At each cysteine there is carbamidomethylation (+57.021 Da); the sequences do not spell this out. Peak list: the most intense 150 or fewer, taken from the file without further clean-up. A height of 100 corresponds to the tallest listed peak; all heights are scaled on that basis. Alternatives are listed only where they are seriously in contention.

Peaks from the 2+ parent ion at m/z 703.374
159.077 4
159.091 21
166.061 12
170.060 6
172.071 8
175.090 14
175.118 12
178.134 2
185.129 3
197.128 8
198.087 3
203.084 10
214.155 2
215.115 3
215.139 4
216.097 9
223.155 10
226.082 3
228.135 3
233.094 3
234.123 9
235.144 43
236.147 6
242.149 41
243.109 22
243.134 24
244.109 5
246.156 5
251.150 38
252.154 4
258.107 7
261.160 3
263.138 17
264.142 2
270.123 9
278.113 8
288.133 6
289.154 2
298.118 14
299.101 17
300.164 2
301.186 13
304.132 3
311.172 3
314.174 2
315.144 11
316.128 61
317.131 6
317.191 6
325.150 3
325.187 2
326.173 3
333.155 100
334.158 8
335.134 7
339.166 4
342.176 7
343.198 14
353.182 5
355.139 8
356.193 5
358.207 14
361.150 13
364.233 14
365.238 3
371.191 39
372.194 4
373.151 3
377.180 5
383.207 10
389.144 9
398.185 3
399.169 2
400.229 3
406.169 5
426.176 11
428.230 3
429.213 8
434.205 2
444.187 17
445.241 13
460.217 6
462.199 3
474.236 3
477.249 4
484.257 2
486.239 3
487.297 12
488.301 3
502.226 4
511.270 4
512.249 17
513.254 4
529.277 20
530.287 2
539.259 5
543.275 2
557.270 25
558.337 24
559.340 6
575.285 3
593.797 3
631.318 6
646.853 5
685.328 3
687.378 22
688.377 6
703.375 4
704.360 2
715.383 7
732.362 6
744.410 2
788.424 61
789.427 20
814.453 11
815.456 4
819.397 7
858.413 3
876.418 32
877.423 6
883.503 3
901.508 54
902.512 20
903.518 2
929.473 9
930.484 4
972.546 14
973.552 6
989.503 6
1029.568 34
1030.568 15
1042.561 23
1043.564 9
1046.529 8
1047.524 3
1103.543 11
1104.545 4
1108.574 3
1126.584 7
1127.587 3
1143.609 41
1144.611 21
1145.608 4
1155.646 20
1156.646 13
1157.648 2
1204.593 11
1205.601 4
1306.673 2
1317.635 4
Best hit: VYNGALTEAGLAAR
Reliability: 0.99
Mods: none | Chemical formula: C61H100N18O20 | Cleavages seen: 12 of 13 | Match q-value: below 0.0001 | Taxon: Ruegeria pomeroyi | Observed mass: 1404.733 Da | Order not fixed by the main ion series: G10-L11
Fragment matches: 175.118 = y1, 235.144 = a2, 236.147 = a2 iso1, 242.149 = GAL internal, 243.109 = NGA internal, 246.156 = y2, 258.107 = EAG internal, 263.138 = b2, 264.142 = b2 iso1, 300.164 = y3-17, 317.191 = y3, 335.134 = YNG internal, 343.198 = GALT internal, 356.193 = NGAL internal, 371.191 = EAGL internal, 372.194 = EAGL internal iso1, 377.180 = b3, 406.169 = YNGA internal, 434.205 = b4, 487.297 = y5, 488.301 = y5 iso1, 558.337 = y6, 559.340 = y6 iso1, 687.378 = y7, 688.377 = y7 iso1, 703.375 = parent^2, 788.424 = y8, 789.427 = y8 iso1, 883.503 = y9-18, 901.508 = y9, 902.512 = y9 iso1, 903.518 = y9 iso2, 972.546 = y10, 973.552 = y10 iso1, 1029.568 = y11, 1030.568 = y11 iso1, 1126.584 = y12-17, 1127.587 = y12-17 iso1, 1143.609 = y12, 1144.611 = y12 iso1, 1145.608 = y12 iso2, 1306.673 = y13
Looks chimeric with: AMTGGLGSTWSGPGK, charge 2, m/z 703.84; its peaks: 203.084 = b2, 301.186 = y3, 304.132 = b3, 358.207 = y4, 445.241 = y5, 631.318 = y6, 732.362 = y7, 819.397 = y8, 876.418 = y9, 989.503 = y10, 1046.529 = y11, 1103.543 = y12, 1204.593 = y13

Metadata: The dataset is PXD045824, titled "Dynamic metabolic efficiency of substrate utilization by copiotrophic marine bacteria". Species listed for the study: Alteromonas macleodii and Ruegeria pomeroyi DSS-3. The sample: strain: DSS-3; material: cells; medium: acetate. Protease: trypsin. Data were collected on Orbitrap Fusion.